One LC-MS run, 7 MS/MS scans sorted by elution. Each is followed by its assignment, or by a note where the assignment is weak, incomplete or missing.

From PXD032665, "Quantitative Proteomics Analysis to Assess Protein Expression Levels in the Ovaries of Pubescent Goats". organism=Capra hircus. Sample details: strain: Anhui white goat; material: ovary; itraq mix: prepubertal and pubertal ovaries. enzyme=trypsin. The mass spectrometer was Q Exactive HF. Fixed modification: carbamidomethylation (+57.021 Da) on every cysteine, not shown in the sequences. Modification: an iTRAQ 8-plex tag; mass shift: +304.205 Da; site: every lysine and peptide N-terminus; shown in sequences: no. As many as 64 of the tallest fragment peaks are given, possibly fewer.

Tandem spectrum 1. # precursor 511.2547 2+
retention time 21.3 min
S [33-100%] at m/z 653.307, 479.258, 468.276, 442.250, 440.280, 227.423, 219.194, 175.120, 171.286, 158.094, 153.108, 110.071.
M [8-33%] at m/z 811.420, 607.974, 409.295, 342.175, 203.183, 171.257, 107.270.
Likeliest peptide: none found

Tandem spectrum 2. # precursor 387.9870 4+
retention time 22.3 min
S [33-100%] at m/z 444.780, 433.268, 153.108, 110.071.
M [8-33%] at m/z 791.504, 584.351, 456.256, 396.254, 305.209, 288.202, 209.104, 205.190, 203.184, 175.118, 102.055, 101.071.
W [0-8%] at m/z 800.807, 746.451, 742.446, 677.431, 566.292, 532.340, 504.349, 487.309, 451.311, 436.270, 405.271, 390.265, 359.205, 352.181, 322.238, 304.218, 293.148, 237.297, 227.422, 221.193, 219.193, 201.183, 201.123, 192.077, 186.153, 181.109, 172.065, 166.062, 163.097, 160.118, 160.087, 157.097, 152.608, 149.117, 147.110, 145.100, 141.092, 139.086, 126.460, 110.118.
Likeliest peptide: QVEPPSRK [fairly high, 90%]
Interpreted peaks:
imm. Q	101.07
imm. E	102.06
y2++	304.22
y4++	396.25
a1+	405.27
b1+	433.27
y5-NH3++	436.27
y5++	444.78
y1+	451.31
a2+	504.35
b2+	532.34
y3-NH3+	677.43
y4+	791.50

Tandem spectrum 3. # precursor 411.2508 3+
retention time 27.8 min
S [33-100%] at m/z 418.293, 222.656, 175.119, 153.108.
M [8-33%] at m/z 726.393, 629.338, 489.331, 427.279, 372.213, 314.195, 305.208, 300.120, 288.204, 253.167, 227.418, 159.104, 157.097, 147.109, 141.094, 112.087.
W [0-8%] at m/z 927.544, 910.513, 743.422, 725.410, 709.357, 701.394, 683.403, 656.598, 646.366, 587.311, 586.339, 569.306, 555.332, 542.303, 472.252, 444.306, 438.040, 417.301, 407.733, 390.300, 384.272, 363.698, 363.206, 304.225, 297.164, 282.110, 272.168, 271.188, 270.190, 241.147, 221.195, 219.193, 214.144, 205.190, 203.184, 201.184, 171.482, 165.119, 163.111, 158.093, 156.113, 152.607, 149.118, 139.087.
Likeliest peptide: LAPSDLRR [fairly high, 85%]
Interpreted peaks:
imm. R-NH3	112.09
y1-NH3+	158.09
y1+	175.12
y3-NH3++	214.14
y3++	222.66
int. PSD-H2O	282.11
int. PSD	300.12
y2-NH3+	314.20
y6-H2O++	363.21
y6-NH3++	363.70
y6++	372.21
a1+	390.30
y7++	407.73
b1+	418.29
y3-NH3+	427.28
y3+	444.31
int. SDLR	472.25
b2+	489.33
y4-NH3+	542.30
int. PSDLR	569.31
y5-NH3+	629.34
y5+	646.37
y6-H2O+	725.41
y6-NH3+	726.39
y6+	743.42

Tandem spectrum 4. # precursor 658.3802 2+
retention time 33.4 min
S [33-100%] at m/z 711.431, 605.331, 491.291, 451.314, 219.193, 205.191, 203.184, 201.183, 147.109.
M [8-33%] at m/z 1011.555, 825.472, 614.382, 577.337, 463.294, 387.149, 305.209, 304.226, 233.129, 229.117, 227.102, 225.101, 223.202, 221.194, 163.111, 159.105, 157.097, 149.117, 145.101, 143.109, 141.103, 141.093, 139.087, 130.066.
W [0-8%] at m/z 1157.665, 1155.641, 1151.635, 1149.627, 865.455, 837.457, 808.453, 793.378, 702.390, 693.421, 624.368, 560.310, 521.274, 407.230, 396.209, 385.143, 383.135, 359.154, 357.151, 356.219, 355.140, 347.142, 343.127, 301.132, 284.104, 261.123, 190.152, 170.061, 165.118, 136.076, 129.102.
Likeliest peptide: no peptide assigned

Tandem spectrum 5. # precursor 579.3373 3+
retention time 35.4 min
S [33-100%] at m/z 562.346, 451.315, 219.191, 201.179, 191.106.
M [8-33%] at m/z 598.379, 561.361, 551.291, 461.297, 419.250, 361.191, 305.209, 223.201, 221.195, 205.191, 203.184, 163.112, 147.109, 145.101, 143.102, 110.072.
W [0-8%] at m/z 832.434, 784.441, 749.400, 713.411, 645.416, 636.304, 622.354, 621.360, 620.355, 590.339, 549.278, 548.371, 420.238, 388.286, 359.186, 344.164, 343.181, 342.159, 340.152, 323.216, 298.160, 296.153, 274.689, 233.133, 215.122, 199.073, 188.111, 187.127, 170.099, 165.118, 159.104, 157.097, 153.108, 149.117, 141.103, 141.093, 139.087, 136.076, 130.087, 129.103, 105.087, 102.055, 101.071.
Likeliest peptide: DESITQLPPK [medium, 75%]
Interpreted peaks:
imm. Q	101.07
imm. E	102.06
y2++	274.69
cleaved tag	305.21
y3++	323.22
b1+	420.24
y1+	451.32
y2+	548.37
b2+	549.28
b3+	636.30
y3+	645.42
b4+	749.40
b5-H2O+	832.43

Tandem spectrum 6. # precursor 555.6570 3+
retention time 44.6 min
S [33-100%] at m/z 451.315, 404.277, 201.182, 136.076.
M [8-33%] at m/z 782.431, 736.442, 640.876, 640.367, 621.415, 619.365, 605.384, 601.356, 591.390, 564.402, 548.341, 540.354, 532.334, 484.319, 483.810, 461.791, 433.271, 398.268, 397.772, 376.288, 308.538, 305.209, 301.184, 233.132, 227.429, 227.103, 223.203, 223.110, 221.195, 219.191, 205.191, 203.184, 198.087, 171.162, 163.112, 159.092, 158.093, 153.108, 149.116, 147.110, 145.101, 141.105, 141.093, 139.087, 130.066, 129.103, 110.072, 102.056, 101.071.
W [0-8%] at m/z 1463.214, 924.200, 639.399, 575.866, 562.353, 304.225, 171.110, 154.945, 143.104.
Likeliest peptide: VQSYFDGIK [fairly high, 90%]
Interpreted peaks:
imm. Q	101.07
imm. Y	136.08
cleaved tag	305.21
a1+	376.29
b1+	404.28
y1+	451.32
b2+	532.33
y2+	564.40
b3-H2O+	601.36
b3+	619.37
y3+	621.42
y4+	736.44
b4+	782.43

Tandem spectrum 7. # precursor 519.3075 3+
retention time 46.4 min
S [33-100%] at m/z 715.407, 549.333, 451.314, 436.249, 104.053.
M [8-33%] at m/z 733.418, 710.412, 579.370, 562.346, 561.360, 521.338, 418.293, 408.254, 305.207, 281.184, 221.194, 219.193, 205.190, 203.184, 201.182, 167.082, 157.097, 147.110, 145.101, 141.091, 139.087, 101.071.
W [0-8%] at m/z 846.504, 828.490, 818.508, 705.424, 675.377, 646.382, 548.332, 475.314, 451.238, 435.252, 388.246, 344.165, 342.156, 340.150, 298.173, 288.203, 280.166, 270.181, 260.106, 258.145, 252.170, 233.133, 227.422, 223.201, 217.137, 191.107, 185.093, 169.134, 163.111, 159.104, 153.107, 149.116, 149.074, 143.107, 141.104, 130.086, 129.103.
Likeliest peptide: MLPSLMQK [high, 98%]
Interpreted peaks:
imm. Q	101.07
imm. M	104.05
int. PS-CO	157.10
int. PS-H2O	167.08
int. PS	185.09
int. MQ	260.11
int. LPS-H2O	280.17
int. LPS	298.17
a1+	408.25
b1+	436.25
y1+	451.31
a2+	521.34
b2+	549.33
y2-H2O+	561.36
y2-NH3+	562.35
y2+	579.37
b3+	646.38
a4+	705.42
y3+	710.41
b4-H2O+	715.41
b4+	733.42
a5+	818.51
b5-H2O+	828.49
b5+	846.50